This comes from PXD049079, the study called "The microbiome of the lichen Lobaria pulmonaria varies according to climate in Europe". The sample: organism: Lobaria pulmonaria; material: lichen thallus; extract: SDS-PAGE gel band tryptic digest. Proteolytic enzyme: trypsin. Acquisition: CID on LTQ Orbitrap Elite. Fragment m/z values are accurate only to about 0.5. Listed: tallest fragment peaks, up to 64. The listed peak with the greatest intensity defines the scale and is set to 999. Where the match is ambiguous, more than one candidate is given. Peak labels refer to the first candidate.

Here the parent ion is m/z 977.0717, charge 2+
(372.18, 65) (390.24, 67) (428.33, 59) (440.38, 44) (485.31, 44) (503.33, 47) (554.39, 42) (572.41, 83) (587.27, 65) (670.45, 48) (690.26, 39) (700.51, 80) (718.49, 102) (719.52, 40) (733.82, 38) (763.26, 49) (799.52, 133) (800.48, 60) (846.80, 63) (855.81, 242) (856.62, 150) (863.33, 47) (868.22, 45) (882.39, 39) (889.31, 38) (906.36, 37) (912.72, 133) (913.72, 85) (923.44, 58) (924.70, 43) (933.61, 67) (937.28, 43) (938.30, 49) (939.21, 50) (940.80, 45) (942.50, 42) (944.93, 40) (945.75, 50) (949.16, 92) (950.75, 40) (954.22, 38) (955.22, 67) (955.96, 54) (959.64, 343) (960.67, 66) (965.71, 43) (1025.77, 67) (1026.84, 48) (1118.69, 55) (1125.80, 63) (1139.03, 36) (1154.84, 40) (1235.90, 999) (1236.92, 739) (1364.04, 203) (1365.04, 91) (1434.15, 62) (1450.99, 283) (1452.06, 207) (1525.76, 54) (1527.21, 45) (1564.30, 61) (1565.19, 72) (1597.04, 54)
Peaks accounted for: y4 428.33, y6 +LE 670.45, y7 +E 799.52, y9 +LL 1025.77, y11 +PI 1235.90, y12 +Q 1364.04, y13 +S 1450.99, b3 +EIF 390.24, b4 +I 503.33, b6 +SQ 718.49, b10 1154.84, b14 1597.04, b4-H2O 485.31, b5-H2O 572.41, b6-H2O 700.51, y8 or y16++ 912.72, b6 isotope 719.52, y7 isotope 800.48, y9 isotope 1026.84, y11 isotope 1236.92, y12 isotope 1365.04, y13 isotope 1452.06
Suggested sequence: EIFISQPILLELEAPIK
Posterior probability: 65%
Other contenders: EIFISQPILLELEAPLK [35%]
Leucine and isoleucine cannot be told apart here.
Observed mass: 1952.129 Da